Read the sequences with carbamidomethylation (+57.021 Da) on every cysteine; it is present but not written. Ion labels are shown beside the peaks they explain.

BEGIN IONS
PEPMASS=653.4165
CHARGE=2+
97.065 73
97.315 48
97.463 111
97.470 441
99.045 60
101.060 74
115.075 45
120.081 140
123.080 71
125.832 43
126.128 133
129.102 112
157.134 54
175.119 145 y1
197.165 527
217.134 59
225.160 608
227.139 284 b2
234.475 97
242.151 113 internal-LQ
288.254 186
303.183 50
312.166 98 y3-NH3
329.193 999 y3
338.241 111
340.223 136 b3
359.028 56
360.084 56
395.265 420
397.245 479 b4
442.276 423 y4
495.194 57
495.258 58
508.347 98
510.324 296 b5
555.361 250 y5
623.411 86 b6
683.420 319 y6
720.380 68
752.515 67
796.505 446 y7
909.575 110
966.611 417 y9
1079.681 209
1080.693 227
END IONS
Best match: [Acetyl]-LALGLLQLLPGR
Confidence: 0.99
Lower-ranked matches: -
Mods: acetylation on the N-terminus | Chemical formula: C61H108N16O15 | Error: +0.3 ppm | Bonds covered: 9 of 11 | Protein: G-protein coupled receptor 143 (GPR143, P51810) | Residues: 41-52 | Observed mass: 1304.818 Da | Stretches of unproven order: L1-A2, P10-G11

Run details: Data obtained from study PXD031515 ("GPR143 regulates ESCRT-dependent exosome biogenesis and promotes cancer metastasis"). Species sampled: Homo sapiens. The study asks how the atypical GPCR GPR143 controls ESCRT-dependent exosome biogenesis and exosome cargo in cancer cells. Proteins from either purified exosomes or GPR143-FLAG immunoprecipitates were separated by SDS gel, sliced and analysed by LC-MS/MS. The runs appear to compare GPR143-overexpressing samples (O) with vector controls (V), two samples each cut into nine gel slices. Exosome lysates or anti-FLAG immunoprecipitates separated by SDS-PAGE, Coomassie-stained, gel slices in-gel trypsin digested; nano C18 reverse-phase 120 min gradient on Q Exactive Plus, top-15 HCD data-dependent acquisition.